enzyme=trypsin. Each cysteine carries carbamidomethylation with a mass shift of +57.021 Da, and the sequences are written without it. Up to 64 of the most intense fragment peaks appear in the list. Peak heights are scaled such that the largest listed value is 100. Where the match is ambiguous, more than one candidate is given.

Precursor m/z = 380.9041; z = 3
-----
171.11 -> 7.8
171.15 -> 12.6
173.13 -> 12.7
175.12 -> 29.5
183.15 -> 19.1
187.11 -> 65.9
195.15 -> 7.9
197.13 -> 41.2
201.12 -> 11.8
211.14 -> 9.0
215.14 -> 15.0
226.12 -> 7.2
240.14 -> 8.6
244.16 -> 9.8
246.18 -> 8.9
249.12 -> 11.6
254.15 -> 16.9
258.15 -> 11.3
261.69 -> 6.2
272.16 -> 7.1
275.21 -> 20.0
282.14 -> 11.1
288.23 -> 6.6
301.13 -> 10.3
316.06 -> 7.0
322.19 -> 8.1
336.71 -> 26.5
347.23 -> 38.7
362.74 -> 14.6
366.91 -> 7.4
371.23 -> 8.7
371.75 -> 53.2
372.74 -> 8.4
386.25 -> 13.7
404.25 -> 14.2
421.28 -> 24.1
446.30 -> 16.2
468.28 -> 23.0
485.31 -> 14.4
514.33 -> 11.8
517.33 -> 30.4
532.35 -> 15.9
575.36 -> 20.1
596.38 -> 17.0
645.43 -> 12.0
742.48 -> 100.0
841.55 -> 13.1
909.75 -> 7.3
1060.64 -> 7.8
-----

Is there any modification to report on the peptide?
Yes (acetylation on the N-terminus).

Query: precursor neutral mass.
It is 1139.690 Da, since (m/z − 1.00728) × 3 gives that value.

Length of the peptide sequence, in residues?
10 residues in total.

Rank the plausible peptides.
(+42.01)-ASVVPLKEKK
Estimated probability: 99%

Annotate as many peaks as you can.
272.16 (a(3)), 275.21 (y(2)), 282.14 (b(3)-H2O), 362.74 (y(6)-H2O^2), 371.75 (y(6)^2), 386.25 (y(3)-H2O), 404.25 (y(3)), 421.28 (y(7)^2), 468.28 (int PLKE), 514.33 (y(9)^2), 532.35 (y(4)), 596.38 (int PLKEK), 645.43 (y(5)), 742.48 (y(6)), 841.55 (y(7))

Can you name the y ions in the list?
y2, y3, y4, y5, y6, y7 and y9.